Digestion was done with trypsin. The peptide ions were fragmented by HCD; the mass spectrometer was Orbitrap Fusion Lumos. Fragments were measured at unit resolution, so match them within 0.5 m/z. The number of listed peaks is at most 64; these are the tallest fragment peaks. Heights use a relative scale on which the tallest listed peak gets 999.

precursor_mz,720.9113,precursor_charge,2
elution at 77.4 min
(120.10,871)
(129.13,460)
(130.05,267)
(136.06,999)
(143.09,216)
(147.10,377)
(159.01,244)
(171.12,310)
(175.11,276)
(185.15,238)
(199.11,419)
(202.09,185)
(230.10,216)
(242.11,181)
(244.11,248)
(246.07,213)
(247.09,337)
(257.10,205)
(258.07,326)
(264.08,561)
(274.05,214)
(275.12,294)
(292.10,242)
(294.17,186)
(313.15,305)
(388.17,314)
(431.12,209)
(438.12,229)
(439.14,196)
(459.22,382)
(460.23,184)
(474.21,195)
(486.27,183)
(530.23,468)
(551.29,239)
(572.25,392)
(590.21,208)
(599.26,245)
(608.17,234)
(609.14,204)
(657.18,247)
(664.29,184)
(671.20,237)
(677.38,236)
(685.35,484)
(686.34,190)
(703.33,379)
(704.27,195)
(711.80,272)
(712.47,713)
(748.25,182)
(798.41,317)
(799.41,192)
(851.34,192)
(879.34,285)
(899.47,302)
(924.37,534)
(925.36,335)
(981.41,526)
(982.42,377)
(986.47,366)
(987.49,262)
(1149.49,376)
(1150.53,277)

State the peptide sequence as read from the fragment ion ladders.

Precursor m/z 720.9113 at 2+ works out to 1439.808 Da neutral mass.

y-ion series, C-terminus onward, starting at 19.018 (water plus a proton):
y1 147.10: +128.08 = K/Q
y2 275.12: +128.02 = K/Q
y3 388.17: +113.05 = L/I
y4 459.22: +71.05 = A
y5 572.25: +113.03 = L/I
y6 685.35: +113.10 = L/I
y7 798.41: +113.06 = L/I
y8 899.47: +101.06 = T
y9 986.47: +87.00 = S
y10 1149.49: +163.02 = Y
How far from the last y ion to MH+? 291.33 = a gap that may be C(+57.02) + M, or K/Q + Y (this step gives no order)

These singly charged ions give only part of the sequence: [291.33]YSTLLLAL(K/Q)(K/Q). Leu and Ile weigh the same, so both are written L.

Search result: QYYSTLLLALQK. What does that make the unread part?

QY accounts for the 291.33 gap (calc. 291.122).
Calculated mass 1439.802 Da; observed 1439.808 Da.

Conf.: firm, 99%
Peak annotations:
ion	m/z
Imm-Y	136.06
y1	147.10
y2-H2O	257.10
a2	264.08
b2-H2O	274.05
y2	275.12
b2	292.10
y3	388.17
b3-NH3	438.12
y4	459.22
y5	572.25
y6	685.35
y6 13C	686.34
p-H2O 2+	711.80
y7	798.41
y7 13C	799.41
b7-H2O	851.34
y8	899.47
y9	986.47
y9 13C	987.49
y10	1149.49
y10 13C	1150.53